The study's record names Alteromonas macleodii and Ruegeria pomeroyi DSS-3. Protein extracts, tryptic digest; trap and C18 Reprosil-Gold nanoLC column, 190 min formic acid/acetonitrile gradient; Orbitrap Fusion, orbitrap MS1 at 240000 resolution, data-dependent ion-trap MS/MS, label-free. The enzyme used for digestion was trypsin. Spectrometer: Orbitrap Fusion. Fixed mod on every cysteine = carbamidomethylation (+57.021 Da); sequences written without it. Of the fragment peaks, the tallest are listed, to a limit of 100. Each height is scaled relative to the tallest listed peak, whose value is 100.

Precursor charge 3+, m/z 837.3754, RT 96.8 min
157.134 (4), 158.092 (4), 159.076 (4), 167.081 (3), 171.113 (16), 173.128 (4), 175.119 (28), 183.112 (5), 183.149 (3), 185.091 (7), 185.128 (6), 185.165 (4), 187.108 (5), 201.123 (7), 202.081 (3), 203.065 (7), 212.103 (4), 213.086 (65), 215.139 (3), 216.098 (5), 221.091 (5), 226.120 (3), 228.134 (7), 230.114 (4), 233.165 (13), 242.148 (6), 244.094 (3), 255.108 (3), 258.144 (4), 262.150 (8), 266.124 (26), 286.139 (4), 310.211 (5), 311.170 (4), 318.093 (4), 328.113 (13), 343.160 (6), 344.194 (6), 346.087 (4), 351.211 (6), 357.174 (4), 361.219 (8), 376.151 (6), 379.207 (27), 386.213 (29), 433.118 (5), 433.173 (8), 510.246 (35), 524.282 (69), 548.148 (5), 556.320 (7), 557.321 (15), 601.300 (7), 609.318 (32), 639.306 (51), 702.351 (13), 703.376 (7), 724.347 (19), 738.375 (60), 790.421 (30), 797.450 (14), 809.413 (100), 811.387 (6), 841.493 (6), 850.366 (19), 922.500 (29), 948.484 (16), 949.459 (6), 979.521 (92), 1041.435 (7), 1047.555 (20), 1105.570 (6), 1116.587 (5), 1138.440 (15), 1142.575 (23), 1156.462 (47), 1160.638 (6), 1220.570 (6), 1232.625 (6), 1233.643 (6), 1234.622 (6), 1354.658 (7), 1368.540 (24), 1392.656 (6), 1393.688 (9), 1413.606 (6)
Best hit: AGHLMVDSDDDPDYGLAVDYSVR, probability 0.99
PTMs: none; Theoretical neutral mass: 2509.1067 Da; Mass error: -0.9 ppm; Matched intensity: 72%; Bonds covered: 17 of 22; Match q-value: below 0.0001; Protein: Sulfate transporter family protein (SPO3058, Q5LNZ4); Species: Ruegeria pomeroyi; Precursor neutral mass: 2509.104 Da; Order taken from the database: A1-H3, P12-D13, S21-V22
Fragment assignments: y1 at 175.12; y3 at 361.22; y4 at 524.28; y5 at 639.31; y6 at 738.38; y7 at 809.41; y8 at 922.50; y9 at 979.52; y10 at 1142.58; y12 at 1354.66; y15 2+ at 850.37; b3 at 266.12; b4 at 379.21; b5 at 510.25; b6 at 609.32; b7 at 724.35; b8 at 811.39; b10 at 1041.44; b11 at 1156.46; b13 at 1368.54; y1-NH3 at 158.09; y3-NH3 at 344.19; b11-H2O at 1138.44; a4 at 351.21; internal-LA-CO at 157.13; internal-GL at 171.11; internal-DP-CO at 185.09; internal-LA at 185.13; internal-SV at 187.11; internal-DS at 203.07; internal-DP at 213.09; internal-YG at 221.09; internal-GLA at 242.15; internal-AVD at 286.14; internal-DSD at 318.09; internal-DDP at 328.11; internal-DDD at 346.09; internal-PDY at 376.15; internal-DSDD at 433.12; internal-MVDS at 433.17